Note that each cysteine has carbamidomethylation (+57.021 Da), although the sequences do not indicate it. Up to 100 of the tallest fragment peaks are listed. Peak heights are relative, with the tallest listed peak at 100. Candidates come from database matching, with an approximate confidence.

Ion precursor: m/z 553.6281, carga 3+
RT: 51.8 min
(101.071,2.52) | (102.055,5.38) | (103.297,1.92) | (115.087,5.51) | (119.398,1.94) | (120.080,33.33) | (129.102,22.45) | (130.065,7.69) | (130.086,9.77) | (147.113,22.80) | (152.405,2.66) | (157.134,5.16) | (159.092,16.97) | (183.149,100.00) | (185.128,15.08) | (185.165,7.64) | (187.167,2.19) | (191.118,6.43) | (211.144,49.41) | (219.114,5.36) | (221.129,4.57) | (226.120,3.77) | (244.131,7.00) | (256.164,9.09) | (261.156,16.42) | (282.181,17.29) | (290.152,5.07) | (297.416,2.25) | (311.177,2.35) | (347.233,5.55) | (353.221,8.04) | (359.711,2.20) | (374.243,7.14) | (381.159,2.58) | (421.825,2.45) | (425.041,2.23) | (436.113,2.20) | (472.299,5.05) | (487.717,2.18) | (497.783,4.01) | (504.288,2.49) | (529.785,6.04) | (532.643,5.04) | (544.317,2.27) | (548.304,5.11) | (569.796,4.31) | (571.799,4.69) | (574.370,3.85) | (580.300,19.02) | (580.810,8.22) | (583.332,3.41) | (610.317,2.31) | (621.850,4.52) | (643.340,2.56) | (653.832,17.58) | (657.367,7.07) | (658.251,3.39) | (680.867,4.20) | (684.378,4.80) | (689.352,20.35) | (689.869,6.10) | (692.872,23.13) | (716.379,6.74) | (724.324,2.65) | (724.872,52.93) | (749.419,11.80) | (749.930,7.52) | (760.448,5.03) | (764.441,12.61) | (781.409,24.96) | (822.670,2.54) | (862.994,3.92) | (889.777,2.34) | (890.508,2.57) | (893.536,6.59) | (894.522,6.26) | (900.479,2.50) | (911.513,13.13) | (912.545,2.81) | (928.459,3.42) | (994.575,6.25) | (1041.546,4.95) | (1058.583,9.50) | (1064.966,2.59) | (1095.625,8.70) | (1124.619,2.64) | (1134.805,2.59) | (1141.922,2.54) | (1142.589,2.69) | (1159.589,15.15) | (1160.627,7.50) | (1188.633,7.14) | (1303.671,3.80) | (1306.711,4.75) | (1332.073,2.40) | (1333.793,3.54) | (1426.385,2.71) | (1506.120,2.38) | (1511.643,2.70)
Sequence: PLAAFTM[Oxidation]FSRFLNK (prob. 99%)
Mods: oxidation on M7
Theoretical neutral mass: 1657.8650 Da
Source protein: Lysosomal protective protein (CTSA, P10619)
Location: 464-477
Stretches of unproven order: T6-M7, S9-F11
Explained peaks: 120.080 -> imm F, 129.102 -> y(1)-18, 130.086 -> y(1)-17, 147.113 -> y(1), 157.134 -> internal LA-28, 183.149 -> a(2), 185.128 -> internal LA, 191.118 -> internal AF-28, 211.144 -> b(2), 219.114 -> internal AF, 244.131 -> y(2)-17, 256.164 -> internal LAA, 261.156 -> y(2), 282.181 -> b(3), 290.152 -> internal AAF, 353.221 -> b(4), 374.243 -> y(3), 548.304 -> y(9)-64^2, 580.300 -> y(9)^2, 653.832 -> y(10)^2, 689.352 -> y(11)^2, 692.872 -> y(12)-64^2, 724.872 -> y(12)^2, 749.419 -> y(13)-64^2, 764.441 -> y(6), 781.409 -> y(13)^2, 911.513 -> y(7), 1159.589 -> y(9)

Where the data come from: Origin (species): Homo sapiens. Digestion: trypsin. Peptide fragmentation: HCD.